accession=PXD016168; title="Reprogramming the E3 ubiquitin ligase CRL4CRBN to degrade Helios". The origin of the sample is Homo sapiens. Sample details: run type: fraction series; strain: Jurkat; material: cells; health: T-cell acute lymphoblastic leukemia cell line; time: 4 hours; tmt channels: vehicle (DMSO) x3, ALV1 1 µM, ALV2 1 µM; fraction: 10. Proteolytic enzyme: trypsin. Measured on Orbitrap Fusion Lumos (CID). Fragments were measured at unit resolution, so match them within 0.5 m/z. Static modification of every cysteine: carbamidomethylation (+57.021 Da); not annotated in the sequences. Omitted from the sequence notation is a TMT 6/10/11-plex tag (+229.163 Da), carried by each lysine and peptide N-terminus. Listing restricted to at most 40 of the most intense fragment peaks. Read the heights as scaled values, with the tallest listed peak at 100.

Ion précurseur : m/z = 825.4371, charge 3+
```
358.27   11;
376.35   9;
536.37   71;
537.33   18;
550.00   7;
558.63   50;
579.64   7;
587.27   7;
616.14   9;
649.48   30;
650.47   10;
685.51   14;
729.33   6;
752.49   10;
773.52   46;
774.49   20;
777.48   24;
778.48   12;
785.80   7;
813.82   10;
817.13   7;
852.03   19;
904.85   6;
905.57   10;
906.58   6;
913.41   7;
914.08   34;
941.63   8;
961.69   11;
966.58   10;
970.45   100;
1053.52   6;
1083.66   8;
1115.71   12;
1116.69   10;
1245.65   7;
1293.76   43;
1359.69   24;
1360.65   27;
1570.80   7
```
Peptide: LNTSGAPADTSDPLQQICK
Estimated probability: 99%
Modifications: only the fixed ones | Calculated mass: 2473.2888 Da | Share of listed intensity explained: 70% | Bond coverage: 11 of 18 | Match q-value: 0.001 | Species: Homo sapiens | Precursor neutral mass: 2473.289 Da
Identified fragments: y1 376.35; y2 536.37; y3 649.48; y4 777.48; y5 905.57; y7 1115.71; y7(2+) 558.63; y8(2+) 616.14; b6 773.52; b8 941.63; b10(2+) 579.64; b12 1359.69; b13(2+) 729.33; b14(2+) 785.80; b16(2+) 913.41; b17(2+) 970.45; y1-H2O 358.27; b5-NH3 685.51; y2 13C 537.33; y3 13C 650.47; b6 13C 774.49; y4 13C 778.48; y7 13C 1116.69